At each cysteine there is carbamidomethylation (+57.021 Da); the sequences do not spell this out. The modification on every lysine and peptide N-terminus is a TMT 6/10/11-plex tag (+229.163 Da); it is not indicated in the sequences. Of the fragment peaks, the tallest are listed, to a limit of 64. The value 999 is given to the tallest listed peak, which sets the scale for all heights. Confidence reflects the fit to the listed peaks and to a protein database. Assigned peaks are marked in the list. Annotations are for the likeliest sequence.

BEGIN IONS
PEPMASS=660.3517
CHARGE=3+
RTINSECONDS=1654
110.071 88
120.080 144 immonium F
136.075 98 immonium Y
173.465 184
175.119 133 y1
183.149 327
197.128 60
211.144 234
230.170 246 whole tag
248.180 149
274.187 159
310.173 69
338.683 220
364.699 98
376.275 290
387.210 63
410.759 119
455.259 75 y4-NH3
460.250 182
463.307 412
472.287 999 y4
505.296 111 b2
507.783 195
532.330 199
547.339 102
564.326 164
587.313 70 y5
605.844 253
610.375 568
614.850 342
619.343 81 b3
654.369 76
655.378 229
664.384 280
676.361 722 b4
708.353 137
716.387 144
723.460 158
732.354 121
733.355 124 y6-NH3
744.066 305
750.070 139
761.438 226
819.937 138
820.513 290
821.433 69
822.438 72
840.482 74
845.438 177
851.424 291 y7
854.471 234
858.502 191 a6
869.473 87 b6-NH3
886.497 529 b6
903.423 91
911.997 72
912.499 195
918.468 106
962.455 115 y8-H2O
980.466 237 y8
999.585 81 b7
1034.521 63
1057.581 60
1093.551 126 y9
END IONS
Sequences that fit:
  FQNGPLLETYDPSIR: 0.99
Mods: only the fixed ones | Backbone bonds with an ion: 9 of 14 | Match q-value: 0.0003 | From protein: Long-chain fatty acid CoA ligase-like protein (CTHT_0008560, G0S032) | Taxon: Chaetomium thermophilum | Precursor neutral mass: 1978.033 Da | Residues whose order the peaks leave open: F1-Q2, P5-L6, T9-Y10, P12-I14

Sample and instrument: The biological source of the sample is Thermochaetoides thermophila. Recorded for this sample: strain: CGMCC 3.17990; material: mycelium; medium: CCM medium; time: 3 days growth; temperature: 30, 50 and 55 °C mixed in one TMT set; fraction: 4. Protease for the digest: trypsin. Fragmentation: HCD; instrument: Q Exactive Plus.